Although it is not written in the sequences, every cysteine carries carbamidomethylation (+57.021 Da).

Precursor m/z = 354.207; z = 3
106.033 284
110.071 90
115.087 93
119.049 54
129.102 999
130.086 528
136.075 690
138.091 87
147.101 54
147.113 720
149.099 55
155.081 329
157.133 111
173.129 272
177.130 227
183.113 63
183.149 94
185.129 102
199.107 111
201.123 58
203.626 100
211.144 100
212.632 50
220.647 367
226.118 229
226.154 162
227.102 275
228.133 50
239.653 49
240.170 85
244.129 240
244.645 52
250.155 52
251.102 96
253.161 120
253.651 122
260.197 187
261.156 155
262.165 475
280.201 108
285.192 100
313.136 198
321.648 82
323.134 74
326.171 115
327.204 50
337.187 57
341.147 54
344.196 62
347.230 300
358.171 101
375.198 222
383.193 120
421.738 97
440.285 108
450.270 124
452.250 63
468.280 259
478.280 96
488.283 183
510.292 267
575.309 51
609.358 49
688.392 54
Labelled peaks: 147.113 y1; 260.197 y2; 347.230 y3; 510.292 y4; 609.358 y5; 226.154 b2; 452.250 b4; 129.102 y1-H2O; 130.086 y1-NH3; 326.171 int. PEV; 136.075 imm. Y
ID: PKPEVYSIK
Confidence: 99%
Elemental formula: C50H81N11O14
Calculated monoisotopic mass: 1059.5964 Da
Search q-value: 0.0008
Protein: LOW QUALITY PROTEIN: complement factor I (cfi, A0ABM3EF61)
Location: 489-497
Residues whose order the peaks leave open: P1-K2, P3-E4

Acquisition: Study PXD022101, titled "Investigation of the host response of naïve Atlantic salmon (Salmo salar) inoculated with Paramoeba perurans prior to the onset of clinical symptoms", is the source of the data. The analysed material came from Salmo salar. The sample: material: blood serum. The protein sample was treated with trypsin for digestion. MS2 spectra: HCD, acquired on Q Exactive.